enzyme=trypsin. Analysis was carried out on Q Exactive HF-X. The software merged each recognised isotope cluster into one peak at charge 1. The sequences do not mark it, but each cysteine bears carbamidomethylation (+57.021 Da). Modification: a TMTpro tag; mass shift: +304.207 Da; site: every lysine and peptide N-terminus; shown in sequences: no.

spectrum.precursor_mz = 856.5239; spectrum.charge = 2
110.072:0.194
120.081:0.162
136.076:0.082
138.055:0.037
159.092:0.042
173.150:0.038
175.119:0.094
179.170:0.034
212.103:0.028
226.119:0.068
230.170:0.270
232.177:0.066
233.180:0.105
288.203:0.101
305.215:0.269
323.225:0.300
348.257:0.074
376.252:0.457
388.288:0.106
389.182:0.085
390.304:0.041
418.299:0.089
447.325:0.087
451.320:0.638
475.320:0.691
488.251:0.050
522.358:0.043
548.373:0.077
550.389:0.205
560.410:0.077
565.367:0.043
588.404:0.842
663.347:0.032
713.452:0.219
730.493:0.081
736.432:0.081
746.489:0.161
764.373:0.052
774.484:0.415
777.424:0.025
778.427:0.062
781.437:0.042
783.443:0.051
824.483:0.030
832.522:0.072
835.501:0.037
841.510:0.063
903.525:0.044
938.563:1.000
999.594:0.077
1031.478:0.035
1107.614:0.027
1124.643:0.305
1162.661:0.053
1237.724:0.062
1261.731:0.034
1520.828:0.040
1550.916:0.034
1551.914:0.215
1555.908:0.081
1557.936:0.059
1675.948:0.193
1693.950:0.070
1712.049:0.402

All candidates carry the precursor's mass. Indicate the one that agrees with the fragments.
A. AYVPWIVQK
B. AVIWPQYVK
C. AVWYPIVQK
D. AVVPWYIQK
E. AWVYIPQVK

Choose B, AVIWPQYVK. How many b and y ions match? 3 for A, 14 for B, 5 for C, 5 for D and 5 for E.

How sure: 0.99
Peak identities: y_1 = 451.320, y_2 = 550.389, y_3 = 713.452, y_4 = 841.510, y_5 = 938.563, y_6 = 1124.643, y_7 = 1237.724, b_1 = 376.252, b_2 = 475.320, b_3 = 588.404, b_4 = 774.484, b_6 = 999.594, b_7 = 1162.661, b_8 = 1261.731, y_4-NH3 = 824.483, y_6-NH3 = 1107.614, a_1 = 348.257, a_2 = 447.325, a_3 = 560.410, a_4 = 746.489, precursor = 1712.049, internal PQ = 226.119, internal PQY = 389.182, internal PQYV = 488.251, imm. Y = 136.076, imm. W = 159.092, tag ion = 305.215